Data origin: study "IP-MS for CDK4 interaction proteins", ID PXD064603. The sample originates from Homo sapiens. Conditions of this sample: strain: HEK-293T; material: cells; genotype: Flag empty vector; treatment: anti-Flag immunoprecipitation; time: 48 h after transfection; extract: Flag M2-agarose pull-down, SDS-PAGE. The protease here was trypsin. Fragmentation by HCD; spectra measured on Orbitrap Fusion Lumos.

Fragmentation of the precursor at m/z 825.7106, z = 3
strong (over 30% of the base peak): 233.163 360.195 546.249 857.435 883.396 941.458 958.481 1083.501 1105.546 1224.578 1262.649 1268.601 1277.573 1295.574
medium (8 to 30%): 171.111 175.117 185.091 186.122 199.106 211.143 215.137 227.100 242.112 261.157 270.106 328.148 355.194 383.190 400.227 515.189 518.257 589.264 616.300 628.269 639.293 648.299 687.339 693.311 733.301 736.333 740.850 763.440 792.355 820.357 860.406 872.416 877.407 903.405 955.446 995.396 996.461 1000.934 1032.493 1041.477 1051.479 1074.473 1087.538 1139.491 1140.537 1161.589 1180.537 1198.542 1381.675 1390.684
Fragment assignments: y1 = 175.117 | y3 = 360.195 | y5 = 589.264 | y6 = 736.333 | y7 = 883.396 | y9 = 1083.501 | y10 = 1198.542 | y11 = 1295.574 | y11^2 = 648.299 | y13^2 = 740.850 | y18^2 = 1074.473 | b2 = 199.106 | b3 = 328.148 | b6 = 733.301 | b8 = 995.396 | b11 = 1277.573 | b11^2 = 639.293 | b17^2 = 1000.934 | y10-H2O = 1180.537 | a2 = 171.111
Hits:
#1 TPEFEEFN[Deamidated]GKPDSLFFNDGQR [98%]
Modified residues: deamidation on N8
Formula: C111H155N27O38
Theoretical neutral mass: 2474.1026 Da
From protein: Anoctamin-6 (ANO6, Q4KMQ2)
Protein positions: 47-67
Observed mass: 2474.110 Da